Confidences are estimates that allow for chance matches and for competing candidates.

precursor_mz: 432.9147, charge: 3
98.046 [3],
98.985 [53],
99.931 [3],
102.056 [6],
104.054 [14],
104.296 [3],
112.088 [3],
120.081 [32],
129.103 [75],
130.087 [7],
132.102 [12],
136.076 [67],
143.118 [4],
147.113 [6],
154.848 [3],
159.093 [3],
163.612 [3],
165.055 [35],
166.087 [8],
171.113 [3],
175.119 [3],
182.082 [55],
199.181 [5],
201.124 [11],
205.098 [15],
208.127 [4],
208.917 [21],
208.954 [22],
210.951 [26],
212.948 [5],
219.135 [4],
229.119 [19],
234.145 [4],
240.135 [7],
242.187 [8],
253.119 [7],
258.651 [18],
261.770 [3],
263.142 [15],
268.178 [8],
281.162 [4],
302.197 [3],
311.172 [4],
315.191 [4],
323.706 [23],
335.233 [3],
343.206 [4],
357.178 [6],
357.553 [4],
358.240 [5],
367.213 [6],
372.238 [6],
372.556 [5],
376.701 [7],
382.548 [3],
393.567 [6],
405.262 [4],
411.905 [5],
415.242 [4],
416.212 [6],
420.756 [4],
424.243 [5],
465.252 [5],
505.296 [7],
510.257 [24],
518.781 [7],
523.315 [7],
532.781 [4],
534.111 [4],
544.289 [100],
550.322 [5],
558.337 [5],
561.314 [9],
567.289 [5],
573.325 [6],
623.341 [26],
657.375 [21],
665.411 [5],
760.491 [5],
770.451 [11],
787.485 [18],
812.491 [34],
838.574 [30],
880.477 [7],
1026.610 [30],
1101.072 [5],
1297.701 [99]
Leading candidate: KRFEIIKEAY - 0.99
Modifications: none
Calculated mass: 1295.7238 Da
Mass error: -1.2 ppm
Share of listed intensity explained: 36%
Cleavages seen: 5 of 9
Taxon: Homo sapiens
Assignments: imm(E) 102.056, imm(R-NH3) 112.088, imm(F) 120.081, imm(Y) 136.076, y1 182.082, b3-NH3++ 208.127, y2 253.119, b2-NH3 268.178, b4++ 281.162, b3-NH3 415.242, y4 510.257, b4-NH3 544.289, b9++ 558.337, b4 561.314, y5 623.341, b5-NH3 657.375, b6-NH3 770.451, b6 787.485, b8-H2O 1026.610

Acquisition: Organism(s): Homo sapiens. Recorded for this sample: material: lung tumor tissue; clinical group: non-small cell lung carcinoma; extract: MHC class I immunoprecipitation (W6/32), eluted peptides. Protease digestion: not performed. The mass spectrometer was orbitrap.